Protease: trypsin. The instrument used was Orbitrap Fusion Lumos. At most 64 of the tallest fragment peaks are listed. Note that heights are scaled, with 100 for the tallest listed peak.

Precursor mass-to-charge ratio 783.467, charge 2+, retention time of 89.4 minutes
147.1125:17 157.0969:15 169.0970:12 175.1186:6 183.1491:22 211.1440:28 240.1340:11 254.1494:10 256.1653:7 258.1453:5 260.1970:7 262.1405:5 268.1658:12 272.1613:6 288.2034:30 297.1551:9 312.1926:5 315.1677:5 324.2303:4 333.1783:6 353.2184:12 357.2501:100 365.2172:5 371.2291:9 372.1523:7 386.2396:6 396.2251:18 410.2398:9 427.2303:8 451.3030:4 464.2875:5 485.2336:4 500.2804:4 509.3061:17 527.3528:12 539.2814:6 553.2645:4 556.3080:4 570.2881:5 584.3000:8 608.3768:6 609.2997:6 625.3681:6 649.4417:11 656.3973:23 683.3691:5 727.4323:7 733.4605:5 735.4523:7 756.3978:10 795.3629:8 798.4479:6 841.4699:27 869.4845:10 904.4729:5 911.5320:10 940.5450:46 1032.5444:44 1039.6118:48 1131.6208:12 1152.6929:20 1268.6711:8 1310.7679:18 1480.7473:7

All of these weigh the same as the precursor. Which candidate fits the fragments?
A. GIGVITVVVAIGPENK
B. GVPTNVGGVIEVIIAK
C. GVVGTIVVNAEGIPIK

Answer C: GVVGTIVVNAEGIPIK.

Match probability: 99%
Explained peaks: 147.1125 (y1); 157.0969 (b2); 183.1491 (int. IP-CO); 211.1440 (int. IP); 240.1340 (int. VGT-H2O); 254.1494 (int. GTI-H2O); 256.1653 (b3); 258.1453 (int. VGT); 260.1970 (y2); 268.1658 (int. GIP); 272.1613 (int. GTI); 324.2303 (int. IPI); 357.2501 (y3); 371.2291 (int. VGTI); 372.1523 (int. NAEG); 396.2251 (b5-H2O); 509.3061 (b6-H2O); 527.3528 (y5); 608.3768 (b7-H2O); 656.3973 (y6); 727.4323 (y7); 841.4699 (y8); 940.5450 (y9); 1039.6118 (y10); 1152.6929 (y11); 1310.7679 (y13)